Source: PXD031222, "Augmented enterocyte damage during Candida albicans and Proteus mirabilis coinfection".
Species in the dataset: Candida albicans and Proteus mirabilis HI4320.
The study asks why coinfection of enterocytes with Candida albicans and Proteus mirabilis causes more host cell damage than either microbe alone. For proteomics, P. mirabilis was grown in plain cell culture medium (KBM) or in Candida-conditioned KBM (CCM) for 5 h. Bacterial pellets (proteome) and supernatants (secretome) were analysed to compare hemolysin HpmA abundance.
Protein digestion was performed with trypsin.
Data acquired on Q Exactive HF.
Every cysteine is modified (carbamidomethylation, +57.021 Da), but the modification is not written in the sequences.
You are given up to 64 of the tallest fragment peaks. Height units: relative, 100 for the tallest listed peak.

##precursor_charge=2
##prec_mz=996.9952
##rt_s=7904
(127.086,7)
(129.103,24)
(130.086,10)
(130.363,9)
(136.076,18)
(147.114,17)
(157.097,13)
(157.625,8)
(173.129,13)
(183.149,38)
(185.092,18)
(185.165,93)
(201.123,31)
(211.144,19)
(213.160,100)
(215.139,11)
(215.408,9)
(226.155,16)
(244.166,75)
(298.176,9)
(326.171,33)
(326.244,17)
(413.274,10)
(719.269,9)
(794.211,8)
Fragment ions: 129.103 y1-H2O, 130.086 y1-NH3, 136.076 imm. Y, 147.114 y1, 157.097 SP-CO internal, 173.129 IS-CO internal, 183.149 PL-CO internal, 185.092 SP internal, 185.165 a2, 201.123 IS internal, 211.144 PL internal, 213.160 b2, 226.155 y2-H2O, 244.166 y2, 298.176 ISP internal, 326.171 PLD internal, 326.244 b3, 413.274 b4
Candidate peptides:
1. LVISPLDGSDAYEEM(+15.99)IPK (0.90)
Modifications: oxidation on M15
Formula: C88H141N19O31S
Calculated monoisotopic mass: 1991.9762 Da
Mass error: -0.2 ppm
Share of listed intensity explained: 90%
Backbone bonds with an ion: 5 of 17
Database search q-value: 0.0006
Protein: DNA-directed RNA polymerase subunit beta' (rpoC, B4EYU8)
Organism: Proteus mirabilis
Observed mass: 1991.976 Da